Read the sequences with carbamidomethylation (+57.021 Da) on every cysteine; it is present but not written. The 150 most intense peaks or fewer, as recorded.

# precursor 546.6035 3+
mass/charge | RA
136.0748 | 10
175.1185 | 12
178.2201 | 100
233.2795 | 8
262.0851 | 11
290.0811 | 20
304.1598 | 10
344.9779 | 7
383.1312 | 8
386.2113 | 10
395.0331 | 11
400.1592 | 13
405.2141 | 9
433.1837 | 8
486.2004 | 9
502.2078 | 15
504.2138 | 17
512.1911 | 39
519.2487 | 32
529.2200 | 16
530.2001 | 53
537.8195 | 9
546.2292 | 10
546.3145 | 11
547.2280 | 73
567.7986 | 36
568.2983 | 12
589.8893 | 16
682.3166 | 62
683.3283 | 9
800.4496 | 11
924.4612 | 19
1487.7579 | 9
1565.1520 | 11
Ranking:
* CELTPLK[GG]YNTER	near certain, 99%
Modified residues: a diglycine remnant of ubiquitin on K7; Formula: C69H112N20O24S; Calculated mass: 1636.7879 Da; Matched intensity: 37%; Protein match: WD repeat-containing protein 26 (WDR26, Q9H7D7); Protein positions: 238-249; Species: Homo sapiens; Stretches of unproven order: C1-E2, L3-T4, P5-L6
Annotated peaks:
136.0748 Imm-Y
175.1185 y(1)
262.0851 a(2)
290.0811 b(2)
304.1598 y(2)
405.2141 y(3)
486.2004 b(4)-H2O
504.2138 b(4)
519.2487 y(4)
567.7986 y(8)++
568.2983 y(8)++ 13C
682.3166 y(5)
924.4612 y(6)

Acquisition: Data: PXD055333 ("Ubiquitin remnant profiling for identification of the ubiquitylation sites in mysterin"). Species sampled: Homo sapiens. Recorded for this sample: strain: HEK293T; material: cells; extract: K-ε-GG ubiquitin remnant peptide enrichment. Proteolysis was carried out with trypsin. Data were collected with HCD fragmentation on Orbitrap Fusion Lumos.